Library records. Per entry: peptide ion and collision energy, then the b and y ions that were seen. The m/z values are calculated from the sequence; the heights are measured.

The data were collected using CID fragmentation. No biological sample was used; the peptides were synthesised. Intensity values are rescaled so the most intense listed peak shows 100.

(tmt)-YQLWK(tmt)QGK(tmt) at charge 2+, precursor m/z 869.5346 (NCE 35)
376.276(16) = y1
393.234(39) = b1
433.297(37) = y2
459.810(7) = y4^2+
521.292(82) = b2
552.850(20) = y5^2+
561.356(50) = y3
589.360(17) = b5^2+
609.392(23) = y6^2+
634.376(58) = b3
653.390(22) = b6^2+
673.421(37) = y7^2+
681.900(7) = b7^2+
820.456(42) = b4
918.614(92) = y4
1104.693(100) = y5
1177.713(53) = b5
1217.777(60) = y6
1305.772(37) = b6
1345.836(36) = y7
1362.793(13) = b7

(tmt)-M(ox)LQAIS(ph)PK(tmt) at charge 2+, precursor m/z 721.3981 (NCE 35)
376.276(3) = y1
377.206(2) = b1
473.328(62) = y2
490.290(2) = b2
618.348(3) = b3
640.327(100) = y3
689.385(89) = b4
753.411(1) = y4
802.469(5) = b5
824.448(1) = y5

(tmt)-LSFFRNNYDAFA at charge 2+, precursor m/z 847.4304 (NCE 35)
343.254(3) = b1
430.286(4) = b2
497.787(3) = b6^2+
554.809(4) = b7^2+
559.257(2) = y9^2+
577.355(10) = b3
586.251(1) = y5
632.791(1) = y10^2+
636.340(8) = b8^2+
676.307(4) = y11^2+
693.854(100) = b9^2+
700.294(3) = y6
724.423(7) = b4
729.372(57) = b10^2+
802.907(53) = b11^2+
814.337(2) = y7
880.524(2) = b5
970.438(2) = y8
994.567(1) = b6
1108.610(2) = b7
1117.506(6) = y9
1264.575(4) = y10
1271.673(1) = b8
1351.607(4) = y11
1386.700(2) = b9
1457.737(3) = b10

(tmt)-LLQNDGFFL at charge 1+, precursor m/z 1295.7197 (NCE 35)
456.338(5) = b2
584.397(19) = b3
698.440(10) = b4
712.330(4) = y6
813.467(76) = b5
840.389(2) = y7
870.488(18) = b6
953.473(5) = y8
1017.557(50) = b7
1164.625(100) = b8

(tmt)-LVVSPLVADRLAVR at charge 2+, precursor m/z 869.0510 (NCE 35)
343.254(26) = b1
345.224(3) = y3
442.323(34) = b2
450.275(9) = y8^2+
458.309(24) = y4
541.391(37) = b3
555.343(5) = y10^2+
598.859(5) = y11^2+
614.410(59) = y5
628.423(31) = b4
640.400(4) = b10^2+
648.393(3) = y12^2+
696.942(6) = b11^2+
697.928(7) = y13^2+
725.476(4) = b5
729.437(3) = y6
732.461(9) = b12^2+
781.995(35) = b13^2+
800.474(3) = y7
838.560(100) = b6
899.542(2) = y8
937.628(15) = b7
1008.665(7) = b8
1109.679(10) = y10
1123.692(81) = b9
1196.711(5) = y11
1279.794(7) = b10
1295.779(4) = y12
1392.878(2) = b11
1394.848(5) = y13
1463.915(3) = b12
1562.983(18) = b13

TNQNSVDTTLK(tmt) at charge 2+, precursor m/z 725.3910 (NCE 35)
216.098(2) = b2
344.156(6) = b3
376.276(78) = y1
458.199(11) = b4
489.360(56) = y2
545.231(10) = b5
553.816(1) = y8^2+
590.407(42) = y3
617.846(44) = y9^2+
644.300(20) = b6
674.867(1) = y10^2+
691.455(41) = y4
759.327(14) = b7
806.482(100) = y5
860.374(10) = b8
905.551(32) = y6
961.422(11) = b9
992.583(27) = y7
1074.506(15) = b10
1106.625(22) = y8
1234.684(2) = y9

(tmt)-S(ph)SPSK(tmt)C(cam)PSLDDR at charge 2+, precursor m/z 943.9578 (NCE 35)
290.146(70) = y2
397.169(23) = b1
405.173(10) = y3
431.690(2) = y7^2+
484.201(15) = b2
518.257(6) = y4
581.253(4) = b3
593.291(7) = b6^2+
605.289(7) = y5
641.817(8) = b7^2+
653.835(16) = y9^2+
668.285(11) = b4
685.333(12) = b8^2+
702.342(76) = y6
741.875(13) = b9^2+
745.877(58) = y11^2+
799.388(8) = b10^2+
856.902(55) = b11^2+
862.372(74) = y7
1025.543(17) = b5
1185.574(12) = b6
1219.630(15) = y8
1306.662(6) = y9
1403.715(55) = y10
1482.743(13) = b9
1490.747(45) = y11
1597.770(100) = b10
1712.797(60) = b11

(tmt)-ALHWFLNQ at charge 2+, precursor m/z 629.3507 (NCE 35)
261.119(11) = y2
301.207(5) = b1
369.218(12) = b4^2+
374.203(7) = y3
414.291(7) = b2
442.753(31) = b5^2+
479.251(2) = y7^2+
499.295(23) = b6^2+
521.272(20) = y4
551.350(58) = b3
556.316(100) = b7^2+
707.351(7) = y5
737.430(19) = b4
844.410(2) = y6
884.498(27) = b5
997.582(24) = b6
1111.625(4) = b7

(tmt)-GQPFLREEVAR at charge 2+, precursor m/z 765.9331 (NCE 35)
246.156(4) = y2
287.192(17) = b1
345.224(56) = y3
415.250(54) = b2
464.782(8) = b6^2+
474.267(60) = y4
510.285(1) = y8^2+
512.303(3) = b3
529.303(16) = b7^2+
558.812(23) = y9^2+
593.825(38) = b8^2+
603.310(36) = y5
622.841(5) = y10^2+
643.359(28) = b9^2+
659.371(27) = b4
678.877(80) = b10^2+
759.411(4) = y6
772.456(19) = b5
872.495(3) = y7
928.557(26) = b6
1019.563(2) = y8
1057.599(70) = b7
1116.616(28) = y9
1186.642(82) = b8
1244.675(4) = y10
1285.710(12) = b9
1356.747(100) = b10